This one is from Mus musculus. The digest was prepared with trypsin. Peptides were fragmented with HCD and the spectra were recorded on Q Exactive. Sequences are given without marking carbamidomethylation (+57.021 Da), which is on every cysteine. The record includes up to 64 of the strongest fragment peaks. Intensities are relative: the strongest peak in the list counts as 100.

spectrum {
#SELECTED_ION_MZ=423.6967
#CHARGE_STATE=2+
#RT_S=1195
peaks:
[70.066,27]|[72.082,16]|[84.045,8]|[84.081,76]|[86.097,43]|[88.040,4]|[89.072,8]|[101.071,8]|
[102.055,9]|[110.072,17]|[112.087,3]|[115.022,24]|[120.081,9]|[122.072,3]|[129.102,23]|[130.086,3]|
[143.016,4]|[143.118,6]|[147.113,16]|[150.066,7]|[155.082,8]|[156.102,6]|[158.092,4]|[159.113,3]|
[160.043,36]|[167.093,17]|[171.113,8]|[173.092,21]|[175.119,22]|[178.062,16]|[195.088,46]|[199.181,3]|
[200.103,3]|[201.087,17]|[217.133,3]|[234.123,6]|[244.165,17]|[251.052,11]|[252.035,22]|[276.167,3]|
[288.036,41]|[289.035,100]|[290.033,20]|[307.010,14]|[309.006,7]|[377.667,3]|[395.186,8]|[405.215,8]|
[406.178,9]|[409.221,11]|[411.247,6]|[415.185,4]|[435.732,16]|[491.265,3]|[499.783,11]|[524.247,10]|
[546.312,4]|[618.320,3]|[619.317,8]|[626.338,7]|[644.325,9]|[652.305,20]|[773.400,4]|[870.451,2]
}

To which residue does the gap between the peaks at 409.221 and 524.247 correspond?
The match is aspartate (D): gap 115.026, residue mass 115.027.

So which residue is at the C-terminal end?
R, that is, arginine.

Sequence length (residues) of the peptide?
Residues: 7.

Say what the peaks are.
immonium Q-NH3 at 84.045 | immonium D at 88.040 | immonium Q at 101.071 | immonium H at 110.072 | immonium R-NH3 at 112.087 | immonium F at 120.081 | y1-NH3 at 158.092 | a2 at 167.093 | y1 at 175.119 | b2 at 195.088 | y6++ at 395.186 | y3 at 409.221 | prec-NH3++ at 415.185 | y4 at 524.247 | y5 at 652.305

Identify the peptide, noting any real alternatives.
GHQDFSR
Probability: 98%

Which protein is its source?
Cytoskeleton-associated protein 4 (Ckap4, Q8BMK4), residues 119 to 125.

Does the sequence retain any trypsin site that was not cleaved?
No site was missed.